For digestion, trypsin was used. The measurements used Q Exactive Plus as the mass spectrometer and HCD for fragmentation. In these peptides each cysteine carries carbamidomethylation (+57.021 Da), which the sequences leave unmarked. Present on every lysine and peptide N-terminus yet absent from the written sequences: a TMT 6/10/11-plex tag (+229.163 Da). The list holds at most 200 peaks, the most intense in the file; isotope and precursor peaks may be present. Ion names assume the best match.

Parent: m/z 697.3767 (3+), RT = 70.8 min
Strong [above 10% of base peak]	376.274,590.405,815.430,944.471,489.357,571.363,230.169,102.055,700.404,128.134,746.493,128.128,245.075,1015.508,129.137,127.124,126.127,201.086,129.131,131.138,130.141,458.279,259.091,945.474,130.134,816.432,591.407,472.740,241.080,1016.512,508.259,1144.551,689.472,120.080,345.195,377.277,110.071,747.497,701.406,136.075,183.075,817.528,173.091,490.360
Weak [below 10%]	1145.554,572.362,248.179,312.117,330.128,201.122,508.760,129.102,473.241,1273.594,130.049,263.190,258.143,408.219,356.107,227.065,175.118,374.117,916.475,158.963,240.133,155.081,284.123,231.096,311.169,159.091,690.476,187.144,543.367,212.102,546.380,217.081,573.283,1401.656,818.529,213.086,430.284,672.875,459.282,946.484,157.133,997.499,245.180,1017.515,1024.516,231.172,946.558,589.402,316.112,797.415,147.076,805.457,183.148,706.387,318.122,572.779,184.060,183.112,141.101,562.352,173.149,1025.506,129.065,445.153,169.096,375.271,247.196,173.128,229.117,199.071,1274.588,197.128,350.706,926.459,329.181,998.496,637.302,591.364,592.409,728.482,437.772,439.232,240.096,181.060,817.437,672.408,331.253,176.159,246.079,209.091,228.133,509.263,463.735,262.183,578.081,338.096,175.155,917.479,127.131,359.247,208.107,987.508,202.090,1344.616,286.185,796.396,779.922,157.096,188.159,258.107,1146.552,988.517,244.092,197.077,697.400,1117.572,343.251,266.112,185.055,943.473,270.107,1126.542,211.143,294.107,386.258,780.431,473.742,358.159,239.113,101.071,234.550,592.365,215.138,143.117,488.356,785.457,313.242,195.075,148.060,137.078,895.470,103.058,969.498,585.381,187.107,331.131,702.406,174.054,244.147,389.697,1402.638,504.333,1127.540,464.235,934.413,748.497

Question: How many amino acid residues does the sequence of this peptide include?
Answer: Residues: 15.

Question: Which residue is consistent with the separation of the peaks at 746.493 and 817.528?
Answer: Gap: 71.035 | Match: alanine (A) | Residue mass: 71.037

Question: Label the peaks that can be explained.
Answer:
101.071: internal AG-CO
102.055: immonium E
103.058: immonium E iso1
126.127: tag reporter
127.124: tag reporter
127.131: tag reporter
128.128: tag reporter
128.134: tag reporter
129.065: internal AG
129.102: internal GV-CO
129.131: tag reporter
129.137: tag reporter
130.134: tag reporter
130.141: tag reporter
131.138: tag reporter
157.096: internal GV
173.091: internal EA-CO
173.128: internal VT-CO
183.075: internal EA-H2O
183.112: internal VT-H2O
187.144: internal TL-CO
197.128: internal TL-H2O
201.086: internal EA
201.122: internal VT
202.090: internal EA iso1
215.138: internal TL
217.081: internal ED-CO
227.065: internal ED-H2O
228.133: internal AGV
230.169: whole tag
231.096: internal EE-CO
231.172: whole tag iso1
240.096: internal EAG-H2O
240.133: internal GVT-H2O
241.080: internal EE-H2O
245.075: internal ED
245.180: y2++
246.079: internal ED iso1
258.107: internal EAG
258.143: internal GVT
259.091: internal EE
312.117: internal EAE-H2O
316.112: internal DEA
329.181: internal AGVT
330.128: internal EAE
331.131: internal EAE iso1
345.195: b1
356.107: internal EDE-H2O
358.159: internal IED
359.247: y1-NH3
374.117: internal EDE
376.274: y1
377.277: y1 iso1
430.284: a2
445.153: internal EDEA
458.279: b2
459.282: b2 iso1
489.357: y2
490.360: y2 iso1
543.367: a3
571.363: b3
572.362: b3 iso1
590.405: y3
591.407: y3 iso1
592.409: y3 iso2
672.408: a4
689.472: y4
690.476: y4 iso1
700.404: b4
701.406: b4 iso1
702.406: b4 iso2
728.482: y5-H2O
746.493: y5
747.497: y5 iso1
748.497: y5 iso2
797.415: b5-H2O
815.430: b5
816.432: b5 iso1
817.437: b5 iso2
817.528: y6
818.529: y6 iso1
916.475: a6
917.479: a6 iso1
926.459: b6-H2O
944.471: b6
945.474: b6 iso1
946.484: b6 iso2
987.508: a7
988.517: a7 iso1
997.499: b7-H2O
998.496: b7-H2O iso1
1015.508: b7
1016.512: b7 iso1
1017.515: b7 iso2
1126.542: b8-H2O
1127.540: b8-H2O iso1
1144.551: b8
1145.554: b8 iso1
1146.552: b8 iso2
1273.594: b9
1274.588: b9 iso1
1401.656: b11

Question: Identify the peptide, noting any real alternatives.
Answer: {"DLIEDEAEEAGVTLK": "99%"}

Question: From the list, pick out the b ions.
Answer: b1, b2, b3, b4, b5, b6, b7, b8, b9 and b11.

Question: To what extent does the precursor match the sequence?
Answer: m/z (calc) = 697.3805; error = -5.4 ppm.

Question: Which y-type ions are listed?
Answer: y1, y2, y3, y4, y5 and y6.

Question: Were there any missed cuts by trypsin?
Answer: Zero missed sites.